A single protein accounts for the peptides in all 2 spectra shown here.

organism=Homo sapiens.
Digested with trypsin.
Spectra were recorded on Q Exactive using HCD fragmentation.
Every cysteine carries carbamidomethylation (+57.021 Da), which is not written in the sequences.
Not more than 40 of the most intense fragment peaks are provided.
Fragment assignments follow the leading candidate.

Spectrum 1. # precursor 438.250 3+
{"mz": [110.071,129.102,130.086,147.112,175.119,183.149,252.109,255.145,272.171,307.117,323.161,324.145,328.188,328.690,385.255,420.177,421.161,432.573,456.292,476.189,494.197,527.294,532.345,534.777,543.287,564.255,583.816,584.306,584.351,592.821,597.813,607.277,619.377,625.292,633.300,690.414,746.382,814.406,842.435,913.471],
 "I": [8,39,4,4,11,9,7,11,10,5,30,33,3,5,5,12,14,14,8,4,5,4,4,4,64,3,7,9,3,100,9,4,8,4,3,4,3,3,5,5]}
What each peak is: 175.119 = y1, 272.171 = y2, 385.255 = y3, 456.292 = y4, 584.351 = y5, 842.435 = y7, 543.287 = y9++, 592.821 = y10++, 255.145 = y2-NH3, 534.777 = y9-NH3++, 583.816 = y10-H2O++, 584.306 = y10-NH3++, 432.573 = p-NH3+++
Candidates, best first:
- KVSREEQALPR (confidence 0.99)

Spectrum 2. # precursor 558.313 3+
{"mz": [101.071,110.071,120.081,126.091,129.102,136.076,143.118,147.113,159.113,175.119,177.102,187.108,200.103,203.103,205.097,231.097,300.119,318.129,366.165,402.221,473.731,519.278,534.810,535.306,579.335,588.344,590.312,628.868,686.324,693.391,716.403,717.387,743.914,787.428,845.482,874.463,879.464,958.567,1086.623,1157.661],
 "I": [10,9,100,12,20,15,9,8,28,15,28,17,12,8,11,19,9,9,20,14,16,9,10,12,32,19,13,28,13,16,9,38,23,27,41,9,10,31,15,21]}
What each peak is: 175.119 = y1, 588.344 = y5, 717.387 = y6, 845.482 = y7, 958.567 = y8, 1086.623 = y9, 1157.661 = y10, 579.335 = y10++, 628.868 = y11++, 693.391 = y12++, 743.914 = y13++, 787.428 = y14++, 187.108 = b2, 534.810 = y9-H2O++, 535.306 = y9-NH3++, 159.113 = a2, 200.103 = AQ internal, 203.103 = TE-CO internal, 231.097 = TE internal, 300.119 = STE-H2O internal, 318.129 = STE internal, 101.071 = imm Q
Candidates, best first:
- VSTEVAQLKEQTLAR (confidence 0.99)

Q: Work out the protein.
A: Xin actin-binding repeat-containing protein 1 (XIRP1, Q702N8).